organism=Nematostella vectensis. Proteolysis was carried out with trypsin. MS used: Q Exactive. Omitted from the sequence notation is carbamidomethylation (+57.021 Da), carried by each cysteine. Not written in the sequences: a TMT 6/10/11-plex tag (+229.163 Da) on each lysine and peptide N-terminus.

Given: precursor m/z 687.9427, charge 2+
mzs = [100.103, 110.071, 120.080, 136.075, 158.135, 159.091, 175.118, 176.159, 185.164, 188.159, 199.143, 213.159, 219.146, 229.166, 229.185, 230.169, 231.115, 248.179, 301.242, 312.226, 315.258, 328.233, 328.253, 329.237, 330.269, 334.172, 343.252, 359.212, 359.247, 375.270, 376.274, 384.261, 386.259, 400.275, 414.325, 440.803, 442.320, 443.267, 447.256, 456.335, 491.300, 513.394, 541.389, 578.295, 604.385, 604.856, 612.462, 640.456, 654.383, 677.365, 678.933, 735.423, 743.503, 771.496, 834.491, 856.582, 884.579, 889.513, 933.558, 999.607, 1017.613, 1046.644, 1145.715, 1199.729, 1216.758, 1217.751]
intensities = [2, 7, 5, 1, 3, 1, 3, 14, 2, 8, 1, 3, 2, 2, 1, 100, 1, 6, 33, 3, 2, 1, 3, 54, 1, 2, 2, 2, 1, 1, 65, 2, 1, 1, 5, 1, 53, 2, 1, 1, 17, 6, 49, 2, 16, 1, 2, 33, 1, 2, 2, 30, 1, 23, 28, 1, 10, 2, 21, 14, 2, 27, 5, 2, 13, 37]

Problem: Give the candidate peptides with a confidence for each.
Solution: VLVVMIDK - firm, 99%

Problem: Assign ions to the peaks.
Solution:
- y1, 376.274
- y2, 491.300
- y3, 604.385
- y4, 735.423
- y5, 834.491
- y6, 933.558
- y7, 1046.644
- b1, 329.237
- b2, 442.320
- b3, 541.389
- b4, 640.456
- b5, 771.496
- b6, 884.579
- b7, 999.607
- y1-NH3, 359.247
- y4-H2O(2+), 359.212
- a1, 301.242
- a2, 414.325
- a3, 513.394
- a4, 612.462
- a5, 743.503
- a6, 856.582
- precursor-H2O(2+), 678.933
- internal LV-CO, 185.164
- internal VV, 199.143
- internal LV, 213.159
- internal VM, 231.115
- internal LVV, 312.226
- internal LVVM, 443.267
- cleaved tag, 230.169